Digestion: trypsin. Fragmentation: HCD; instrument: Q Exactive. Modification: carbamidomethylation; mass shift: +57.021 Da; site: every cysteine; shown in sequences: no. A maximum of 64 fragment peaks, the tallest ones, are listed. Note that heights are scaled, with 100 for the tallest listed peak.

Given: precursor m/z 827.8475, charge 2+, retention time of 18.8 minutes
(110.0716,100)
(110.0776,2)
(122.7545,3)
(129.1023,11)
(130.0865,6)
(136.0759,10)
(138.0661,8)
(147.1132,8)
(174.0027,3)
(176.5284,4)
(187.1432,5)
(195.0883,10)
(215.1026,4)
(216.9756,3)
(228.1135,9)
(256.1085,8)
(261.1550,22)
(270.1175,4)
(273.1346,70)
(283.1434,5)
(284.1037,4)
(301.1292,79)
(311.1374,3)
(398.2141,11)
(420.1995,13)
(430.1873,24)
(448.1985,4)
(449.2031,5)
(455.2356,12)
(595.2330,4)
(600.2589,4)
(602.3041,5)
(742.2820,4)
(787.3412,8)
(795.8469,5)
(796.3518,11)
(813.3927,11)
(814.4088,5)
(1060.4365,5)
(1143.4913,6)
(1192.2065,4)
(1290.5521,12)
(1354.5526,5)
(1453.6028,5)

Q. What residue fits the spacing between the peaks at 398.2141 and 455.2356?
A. The peaks are 57.0215 apart, matching glycine (G) with residue mass 57.0215.

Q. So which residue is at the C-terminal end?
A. K, lysine.

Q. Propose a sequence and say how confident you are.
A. HYFM[Oxidation]SCPNFGHGGK, probability 99%

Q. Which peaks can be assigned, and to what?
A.
imm(H)	110.0716
y1-18	129.1023
y1-17	130.0865
imm(Y)	136.0759
y1	147.1132
int GH	195.0883
y3	261.1550
a2	273.1346
int YF-28	283.1434
b2	301.1292
int YF	311.1374
y4	398.2141
a3	420.1995
b3-18	430.1873
b3	448.1985
y5	455.2356
b4	595.2330
y6	602.3041
prec-64(2+)	795.8469
y8	813.3927
y11-64	1143.4913

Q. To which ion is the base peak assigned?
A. Peak m/z 110.0716 -> imm(H): the immonium ion of histidine.

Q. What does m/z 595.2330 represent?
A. The peak at m/z 595.2330 is assigned to b4, which represents the first 4 residues (HYFM), charge 1+.

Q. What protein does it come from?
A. Hemopexin (hpxb, A0A1S3MVQ2), residues 235 to 248.

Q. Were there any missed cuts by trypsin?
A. No missed cleavages.